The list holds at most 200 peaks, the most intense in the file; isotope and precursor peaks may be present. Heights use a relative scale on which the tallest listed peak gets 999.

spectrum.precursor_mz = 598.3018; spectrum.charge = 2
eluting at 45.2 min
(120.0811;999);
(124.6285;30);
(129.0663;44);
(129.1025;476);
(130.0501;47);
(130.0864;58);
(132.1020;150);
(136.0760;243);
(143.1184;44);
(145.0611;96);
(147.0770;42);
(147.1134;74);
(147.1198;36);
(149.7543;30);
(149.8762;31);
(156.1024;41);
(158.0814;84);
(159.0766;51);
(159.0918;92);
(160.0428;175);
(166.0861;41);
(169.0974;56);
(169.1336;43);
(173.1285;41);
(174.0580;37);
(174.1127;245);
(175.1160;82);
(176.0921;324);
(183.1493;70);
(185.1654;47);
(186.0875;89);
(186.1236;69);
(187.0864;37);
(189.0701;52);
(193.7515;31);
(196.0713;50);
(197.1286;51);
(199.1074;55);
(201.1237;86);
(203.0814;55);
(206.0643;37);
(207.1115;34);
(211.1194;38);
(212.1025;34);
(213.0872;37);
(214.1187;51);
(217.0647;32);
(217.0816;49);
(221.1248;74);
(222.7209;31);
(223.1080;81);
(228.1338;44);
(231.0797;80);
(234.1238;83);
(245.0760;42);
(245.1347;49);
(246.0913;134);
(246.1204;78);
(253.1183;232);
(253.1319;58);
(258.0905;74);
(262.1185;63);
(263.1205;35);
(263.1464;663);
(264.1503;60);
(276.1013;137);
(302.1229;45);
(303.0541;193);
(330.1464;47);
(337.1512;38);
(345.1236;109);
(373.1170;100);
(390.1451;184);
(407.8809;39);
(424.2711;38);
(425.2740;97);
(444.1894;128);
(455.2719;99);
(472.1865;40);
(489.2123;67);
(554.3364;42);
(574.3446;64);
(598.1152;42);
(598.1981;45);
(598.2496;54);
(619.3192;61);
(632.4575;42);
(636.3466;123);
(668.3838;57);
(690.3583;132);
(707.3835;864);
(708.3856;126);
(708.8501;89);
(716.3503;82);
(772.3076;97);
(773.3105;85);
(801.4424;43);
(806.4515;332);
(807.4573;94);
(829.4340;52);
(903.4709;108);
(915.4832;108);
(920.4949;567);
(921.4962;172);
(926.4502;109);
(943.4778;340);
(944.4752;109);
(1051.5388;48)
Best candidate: SGMNVARLNFS (firm)
Elemental formula: C50H82N16O16S
Calculated mass: 1194.5815 Da
Precursor mass error: +6.3 ppm
Intensity explained: 50%
Source protein: Pyruvate kinase PKM (PKM, P14618)
Residues: 67-77
Precursor neutral mass: 1194.589 Da
Cleavage: one end was not made by the enzyme
What each peak is:
253.1183 → y2+
636.3466 → y5+
707.3835 → y6+
806.4515 → y7+
920.4949 → y8+
1051.5388 → y9+
145.0611 → b2+
276.1013 → b3+
390.1451 → b4+
489.2123 → b5+
716.3503 → b7+
829.4340 → b8+
943.4778 → b9+
619.3192 → y5-NH3+
690.3583 → y6-NH3+
903.4709 → y8-NH3+
258.0905 → b3-H2O+
373.1170 → b4-NH3+
472.1865 → b5-NH3+
926.4502 → b9-NH3+
801.4424 → a8+
915.4832 → a9+
186.1236 → int NV-CO
189.0701 → int GM
214.1187 → int NV
228.1338 → int LN
234.1238 → int NF-CO
246.0913 → int MN
262.1185 → int NF
455.2719 → int ARLN
120.0811 → immonium F
708.3856 → y6+ iso1
807.4573 → y7+ iso1
921.4962 → y8+ iso1
944.4752 → b9+ iso1

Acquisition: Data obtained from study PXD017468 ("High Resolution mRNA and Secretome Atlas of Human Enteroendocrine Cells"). The biological material was derived from Homo sapiens. The sample: material: organoid conditioned medium; treatment: forskolin; dose: 10 µM; time: 24 h secretion after 5 days differentiation; extract: 10 kDa filtrate, endogenous peptides. Cleavage enzyme: trypsin. Instrument: Q Exactive HF, HCD.